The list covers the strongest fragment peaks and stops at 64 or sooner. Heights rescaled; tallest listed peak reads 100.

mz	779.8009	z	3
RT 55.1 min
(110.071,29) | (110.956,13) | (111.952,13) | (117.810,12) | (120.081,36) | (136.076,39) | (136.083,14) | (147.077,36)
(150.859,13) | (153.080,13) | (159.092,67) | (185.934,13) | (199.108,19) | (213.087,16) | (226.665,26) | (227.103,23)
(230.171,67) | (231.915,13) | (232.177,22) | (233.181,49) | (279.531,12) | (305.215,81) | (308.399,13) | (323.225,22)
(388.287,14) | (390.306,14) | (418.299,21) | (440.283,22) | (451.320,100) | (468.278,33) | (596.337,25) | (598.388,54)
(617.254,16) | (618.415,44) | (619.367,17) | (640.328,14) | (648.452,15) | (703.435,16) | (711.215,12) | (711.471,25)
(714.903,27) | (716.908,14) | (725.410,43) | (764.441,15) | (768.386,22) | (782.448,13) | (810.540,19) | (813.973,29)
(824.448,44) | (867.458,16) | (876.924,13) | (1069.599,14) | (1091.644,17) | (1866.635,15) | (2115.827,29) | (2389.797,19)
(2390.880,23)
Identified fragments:
m/z 451.320: y1
m/z 305.215: intact tag
m/z 598.388: y2
m/z 824.448: b4
m/z 136.076: Imm-Y
m/z 120.081: Imm-F
m/z 468.278: b1
m/z 813.973: b9++
m/z 714.903: b7++
m/z 711.471: y3
m/z 596.337: b2
m/z 440.283: a1
m/z 810.540: y4
m/z 764.441: b8++
Match: (tmtpro)-YQLDK(tmtpro)DGVVLFK(tmtpro)
Confidence in the match: secure
Modified residues: a TMTpro tag on the N-terminus, a TMTpro tag on K5 and a TMTpro tag on K12 | Elemental formula: C91[13C]21H180N18[15N]6O28 | Calculated monoisotopic mass: 2336.3926 Da | Precursor error: -5.0 ppm | Cleavages seen: 8 of 11 | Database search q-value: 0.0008 | Source protein: Protein disulfide-isomerase (P4HB, P07237) | Location: 196-207 | Measured neutral mass: 2336.381 Da | Residues whose order the peaks leave open: L3-D4, K5-G7

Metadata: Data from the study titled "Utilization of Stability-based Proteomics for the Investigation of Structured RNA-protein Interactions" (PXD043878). Organism: Homo sapiens. Recorded for this sample: strain: LNCaP; material: nuclear lysate. The protease here was trypsin. Precursors were fragmented using HCD; instrument: Orbitrap Exploris 480.